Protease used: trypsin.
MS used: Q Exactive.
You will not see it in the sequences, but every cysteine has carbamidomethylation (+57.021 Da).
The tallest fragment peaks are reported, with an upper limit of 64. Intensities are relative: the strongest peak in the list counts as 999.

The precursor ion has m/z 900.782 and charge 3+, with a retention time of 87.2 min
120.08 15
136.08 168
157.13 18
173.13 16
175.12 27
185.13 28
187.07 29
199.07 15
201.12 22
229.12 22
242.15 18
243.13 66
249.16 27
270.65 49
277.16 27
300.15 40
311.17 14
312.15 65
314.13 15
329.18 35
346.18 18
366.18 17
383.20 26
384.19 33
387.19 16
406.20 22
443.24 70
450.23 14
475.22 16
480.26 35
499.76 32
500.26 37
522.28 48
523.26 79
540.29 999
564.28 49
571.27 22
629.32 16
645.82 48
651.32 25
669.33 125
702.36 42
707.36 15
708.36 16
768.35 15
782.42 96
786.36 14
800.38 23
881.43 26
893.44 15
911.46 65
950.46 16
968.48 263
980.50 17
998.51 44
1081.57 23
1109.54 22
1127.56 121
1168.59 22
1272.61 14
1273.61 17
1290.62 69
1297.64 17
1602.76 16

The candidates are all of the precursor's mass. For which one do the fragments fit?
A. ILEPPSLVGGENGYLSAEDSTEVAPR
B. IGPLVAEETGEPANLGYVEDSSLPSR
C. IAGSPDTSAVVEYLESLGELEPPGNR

The answer is C, IAGSPDTSAVVEYLESLGELEPPGNR. Per candidate, the matched b and y ions number 1 for A, 1 for B and 19 for C.

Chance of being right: 99%
Marked peaks: 540.29 [y5], 968.48 [y9], 136.08 [imm(Y)], 669.33 [y6], 1127.56 [b12], 782.42 [y7], 443.24 [y4], 1290.62 [b13], 243.13 [int. LE], 911.46 [y8], 270.65 [y5^2], 998.51 [b11], 300.15 [int. LGE], 329.18 [b4], 187.07 [int. GE], 185.13 [b2], 175.12 [y1], 277.16 [int. YL], 249.16 [int. YL-CO], 881.43 [b10-H2O], 383.20 [y7-NH3^2], 651.32 [y6-H2O], 800.38 [b9], 1081.57 [y10], 229.12 [int. VE], 406.20 [int. EYL], 201.12 [int. SL], 571.27 [int. PDTSAV], 1168.59 [y11], 1109.54 [b12-H2O], 157.13 [a2], 242.15 [b3], 346.18 [y3], 980.50 [b11-H2O], 366.18 [int. PPGN], 1273.61 [b13-H2O isotope], 1297.64 [y12], 173.13 [int. SL-CO], 950.46 [y9-H2O], 387.19 [int. ESLG], 314.13 [int. PDT], 893.44 [y8-H2O], 1272.61 [b13-H2O], 311.17 [b4-H2O]